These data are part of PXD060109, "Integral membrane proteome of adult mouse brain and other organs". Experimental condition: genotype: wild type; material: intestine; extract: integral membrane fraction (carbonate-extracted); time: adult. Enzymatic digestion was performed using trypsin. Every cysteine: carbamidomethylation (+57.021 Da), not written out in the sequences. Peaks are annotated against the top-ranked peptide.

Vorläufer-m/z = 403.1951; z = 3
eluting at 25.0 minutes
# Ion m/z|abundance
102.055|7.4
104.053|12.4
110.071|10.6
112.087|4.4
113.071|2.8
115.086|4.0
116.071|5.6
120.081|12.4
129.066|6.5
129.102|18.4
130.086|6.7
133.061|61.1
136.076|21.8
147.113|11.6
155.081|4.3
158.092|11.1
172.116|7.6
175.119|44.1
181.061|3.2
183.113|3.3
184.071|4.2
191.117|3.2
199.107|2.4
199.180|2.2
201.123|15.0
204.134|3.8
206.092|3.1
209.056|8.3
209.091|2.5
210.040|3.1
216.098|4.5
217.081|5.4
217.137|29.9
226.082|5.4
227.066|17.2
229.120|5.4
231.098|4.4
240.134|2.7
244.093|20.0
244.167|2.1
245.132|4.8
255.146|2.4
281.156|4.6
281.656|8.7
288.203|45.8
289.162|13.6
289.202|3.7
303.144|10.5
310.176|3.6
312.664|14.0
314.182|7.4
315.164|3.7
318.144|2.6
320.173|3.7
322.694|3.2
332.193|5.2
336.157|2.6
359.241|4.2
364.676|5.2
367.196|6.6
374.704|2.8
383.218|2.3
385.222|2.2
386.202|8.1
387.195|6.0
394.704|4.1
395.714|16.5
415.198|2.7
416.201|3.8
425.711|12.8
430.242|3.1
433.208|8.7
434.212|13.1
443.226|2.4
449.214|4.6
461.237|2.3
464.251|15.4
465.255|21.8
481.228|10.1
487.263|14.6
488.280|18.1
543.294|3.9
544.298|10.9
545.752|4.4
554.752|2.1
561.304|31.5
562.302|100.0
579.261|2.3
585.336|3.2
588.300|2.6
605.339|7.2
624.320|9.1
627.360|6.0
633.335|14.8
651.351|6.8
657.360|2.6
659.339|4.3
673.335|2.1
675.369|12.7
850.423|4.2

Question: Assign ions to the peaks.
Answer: {"175.12": "y1", "430.24": "y4", "487.26": "y5", "624.32": "y6", "312.66": "y6++", "850.42": "y8", "425.71": "y8++", "554.75": "y10++", "229.12": "b2", "158.09": "y1-NH3", "255.15": "y2-NH3", "481.23": "y9-H2O++", "545.75": "y10-H2O++", "201.12": "a2", "102.06": "imm(E)", "110.07": "imm(H)", "112.09": "imm(R-NH3)"}

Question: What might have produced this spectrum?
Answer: VEEPEHGASPR
Probability correct: 0.99

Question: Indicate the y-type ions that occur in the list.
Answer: y1, y4, y5, y6, y8 and y10.

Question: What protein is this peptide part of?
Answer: Uncharacterized protein FAM241A (Fam241a, Q9CZL2), residues 30 to 40.